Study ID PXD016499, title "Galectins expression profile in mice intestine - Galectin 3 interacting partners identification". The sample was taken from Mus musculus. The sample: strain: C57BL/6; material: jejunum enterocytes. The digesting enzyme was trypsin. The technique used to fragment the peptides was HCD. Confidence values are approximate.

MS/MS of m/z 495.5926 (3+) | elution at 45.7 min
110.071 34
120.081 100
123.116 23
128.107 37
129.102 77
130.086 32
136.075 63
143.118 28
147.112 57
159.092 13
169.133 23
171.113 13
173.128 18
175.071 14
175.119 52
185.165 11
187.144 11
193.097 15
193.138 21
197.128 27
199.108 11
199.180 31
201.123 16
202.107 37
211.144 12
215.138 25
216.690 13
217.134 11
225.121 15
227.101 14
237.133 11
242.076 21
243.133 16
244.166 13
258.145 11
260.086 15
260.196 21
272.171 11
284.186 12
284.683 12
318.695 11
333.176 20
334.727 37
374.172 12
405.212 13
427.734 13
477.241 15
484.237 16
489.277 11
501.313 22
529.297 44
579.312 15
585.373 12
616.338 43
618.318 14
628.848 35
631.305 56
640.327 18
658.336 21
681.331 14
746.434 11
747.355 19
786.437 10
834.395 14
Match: KEPEFPVEPVGEK (confidence 0.99)
Theoretical neutral mass: 1483.7559 Da
Precursor mass error: +0.1 ppm
Share of listed intensity explained: 34%
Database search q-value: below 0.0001
Species: Mus musculus
Order not fixed by the main ion series: K1-E2, P3-E4, P6-V7, P9-V10, G11-E12
Fragment matches: 120.081 = F immonium | 129.102 = y1-H2O | 130.086 = y1-NH3 | 147.112 = y1 | 258.145 = b2 | 333.176 = y3 | 374.172 = int(PEF) | 405.212 = b7-H2O²⁺ | 427.734 = y8²⁺ | 484.237 = b4 | 529.297 = y5 | 579.312 = int(PVEPVG) | 631.305 = b5 | 640.327 = y6-H2O | 658.336 = y6